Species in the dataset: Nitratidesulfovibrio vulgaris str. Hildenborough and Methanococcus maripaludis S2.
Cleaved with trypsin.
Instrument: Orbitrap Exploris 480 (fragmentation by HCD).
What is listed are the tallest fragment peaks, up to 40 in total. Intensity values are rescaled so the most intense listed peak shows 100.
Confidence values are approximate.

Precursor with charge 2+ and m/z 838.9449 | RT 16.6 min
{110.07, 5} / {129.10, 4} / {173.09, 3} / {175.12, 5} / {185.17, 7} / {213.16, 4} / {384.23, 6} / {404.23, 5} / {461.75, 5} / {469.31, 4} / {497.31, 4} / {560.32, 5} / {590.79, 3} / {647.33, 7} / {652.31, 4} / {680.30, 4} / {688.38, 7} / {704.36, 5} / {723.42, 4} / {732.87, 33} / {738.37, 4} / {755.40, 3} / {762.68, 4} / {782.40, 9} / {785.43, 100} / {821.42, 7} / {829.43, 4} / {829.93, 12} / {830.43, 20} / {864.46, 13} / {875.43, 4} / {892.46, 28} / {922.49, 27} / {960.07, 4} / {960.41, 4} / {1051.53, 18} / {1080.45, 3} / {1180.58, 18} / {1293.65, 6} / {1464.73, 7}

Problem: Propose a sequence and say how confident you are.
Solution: LVGNLEEHPGAGVAGTR
Confidence: high

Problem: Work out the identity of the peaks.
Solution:
| m/z | ion |
|---|---|
| 175.12 | y1 |
| 404.23 | y4 |
| 560.32 | y6 |
| 688.38 | y8 |
| 785.43 | y9 |
| 922.49 | y10 |
| 461.75 | y10²⁺ |
| 1051.53 | y11 |
| 1180.58 | y12 |
| 590.79 | y12²⁺ |
| 1293.65 | y13 |
| 647.33 | y13²⁺ |
| 704.36 | y14²⁺ |
| 1464.73 | y15 |
| 732.87 | y15²⁺ |
| 782.40 | y16²⁺ |
| 213.16 | b2 |
| 384.23 | b4 |
| 497.31 | b5 |
| 755.40 | b7 |
| 892.46 | b8 |
| 738.37 | b7-NH3 |
| 875.43 | b8-NH3 |
| 185.17 | a2 |
| 469.31 | a5 |
| 864.46 | a8 |
| 829.93 | p-H2O²⁺ |
| 830.43 | p-NH3²⁺ |
| 110.07 | Imm-H |

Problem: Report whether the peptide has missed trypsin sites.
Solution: None were missed.

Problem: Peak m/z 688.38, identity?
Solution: That peak, m/z 688.38, is y8: the last 8 residues (GAGVAGTR), charge 1+.

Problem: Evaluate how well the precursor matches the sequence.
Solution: The calculated m/z is 838.9394, so the error is +6.6 ppm.

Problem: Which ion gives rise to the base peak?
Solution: m/z 785.43 is assigned as y9, that is, the last 9 residues (PGAGVAGTR), charge 1+.